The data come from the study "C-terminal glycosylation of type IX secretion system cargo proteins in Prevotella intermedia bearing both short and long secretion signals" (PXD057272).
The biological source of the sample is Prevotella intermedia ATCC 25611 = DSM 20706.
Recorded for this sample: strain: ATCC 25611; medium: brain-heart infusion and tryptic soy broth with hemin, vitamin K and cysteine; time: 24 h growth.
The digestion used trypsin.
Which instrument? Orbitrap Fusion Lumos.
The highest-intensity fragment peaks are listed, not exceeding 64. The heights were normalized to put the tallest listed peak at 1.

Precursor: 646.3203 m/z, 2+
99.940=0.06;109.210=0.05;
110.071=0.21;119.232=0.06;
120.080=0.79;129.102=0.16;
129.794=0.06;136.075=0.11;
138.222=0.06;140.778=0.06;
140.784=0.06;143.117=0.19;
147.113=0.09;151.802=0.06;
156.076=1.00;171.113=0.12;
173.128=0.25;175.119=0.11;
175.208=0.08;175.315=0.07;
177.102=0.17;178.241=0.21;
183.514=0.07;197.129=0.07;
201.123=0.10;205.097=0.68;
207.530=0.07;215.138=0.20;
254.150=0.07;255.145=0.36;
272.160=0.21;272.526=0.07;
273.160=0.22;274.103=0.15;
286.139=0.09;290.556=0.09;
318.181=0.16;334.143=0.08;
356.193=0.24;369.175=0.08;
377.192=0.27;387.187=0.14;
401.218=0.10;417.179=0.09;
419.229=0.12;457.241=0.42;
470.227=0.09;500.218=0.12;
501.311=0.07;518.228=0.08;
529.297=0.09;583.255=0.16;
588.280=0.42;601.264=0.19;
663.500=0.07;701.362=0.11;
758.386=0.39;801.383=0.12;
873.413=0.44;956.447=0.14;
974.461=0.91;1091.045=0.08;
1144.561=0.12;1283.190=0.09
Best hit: FGITDGLMTTVH (confidence 99%)
Mods: none | Molecular formula: C57H90N14O18S | Precursor mass error: -1.4 ppm | Bonds covered: 11 of 11 | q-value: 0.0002 | Neutral mass: 1290.626 Da | Cleavage: one end was not made by the enzyme
Peak assignments: Imm-H 110.071 | Imm-F 120.080 | internal GI-CO 143.117 | y1 156.076 | internal GI 171.113 | internal TV-CO 173.128 | a2 177.102 | internal IT-H2O 197.129 | internal TV 201.123 | b2 205.097 | internal IT 215.138 | internal GIT-H2O 254.150 | y2 255.145 | internal GIT 272.160 | internal TDG 274.103 | internal DGL 286.139 | b3 318.181 | internal MTT 334.143 | y3 356.193 | internal GITD 387.187 | b4-H2O 401.218 | internal DGLM 417.179 | b4 419.229 | y4 457.241 | y5 588.280 | y6 701.362 | y7 758.386 | y8 873.413 | y9-H2O 956.447 | y9 974.461 | y11 1144.561